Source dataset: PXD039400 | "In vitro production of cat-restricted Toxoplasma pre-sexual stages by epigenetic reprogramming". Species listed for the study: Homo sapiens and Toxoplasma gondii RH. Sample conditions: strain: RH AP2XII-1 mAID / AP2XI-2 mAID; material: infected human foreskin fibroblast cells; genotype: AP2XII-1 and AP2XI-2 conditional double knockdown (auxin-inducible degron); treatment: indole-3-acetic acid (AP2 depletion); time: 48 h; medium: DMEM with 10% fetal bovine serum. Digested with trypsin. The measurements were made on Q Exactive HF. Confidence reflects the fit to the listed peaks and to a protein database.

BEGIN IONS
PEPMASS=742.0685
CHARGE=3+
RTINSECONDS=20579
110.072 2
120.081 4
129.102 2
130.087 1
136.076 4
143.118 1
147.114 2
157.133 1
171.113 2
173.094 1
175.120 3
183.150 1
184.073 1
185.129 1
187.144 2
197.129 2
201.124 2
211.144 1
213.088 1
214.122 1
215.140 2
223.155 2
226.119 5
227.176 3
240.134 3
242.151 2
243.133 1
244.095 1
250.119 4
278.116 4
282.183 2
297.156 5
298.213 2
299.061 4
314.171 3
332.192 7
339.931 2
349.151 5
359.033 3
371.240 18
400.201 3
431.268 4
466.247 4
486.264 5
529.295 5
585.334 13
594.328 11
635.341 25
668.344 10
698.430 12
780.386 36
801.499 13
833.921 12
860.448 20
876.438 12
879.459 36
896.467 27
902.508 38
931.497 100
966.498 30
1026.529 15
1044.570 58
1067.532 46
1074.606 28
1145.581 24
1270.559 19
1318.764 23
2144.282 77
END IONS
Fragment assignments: y1-H2O (129.102), y1-NH3 (130.087), imm(Y) (136.076), int. VA-CO (143.118), y1 (147.114), int. AI-CO (157.133), int. VA (171.113), int. AI (185.129), int. LT-CO (187.144), int. LT-H2O (197.129), int. LT (215.140), int. PQ (226.119), int. IL (227.176), b2-H2O (240.134), int. PQA (297.156), int. AIL (298.213), y3 (332.192), y4 (431.268), b8++ (466.247), y5 (594.328), b5 (635.341), y7 (780.386), b7 (860.448), y8 (879.459), y17++ (902.508), b8 (931.497), y9 (966.498), b9 (1044.570), y10 (1067.532)
Peptide call: KEYLTPQAILTSVADYVANK
Est. probability: 0.99
Chemical formula: C101H162N24O32
Monoisotopic mass: 2223.1787 Da
Error: +2.2 ppm
Intensity explained: 55%
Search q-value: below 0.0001
Protein: Uncharacterized protein (BN1205_093740, B6KA39)
Protein positions: 915-934
Order taken from the database: K1-Y3, L4-T5, P6-Q7, A14-D15, A18-N19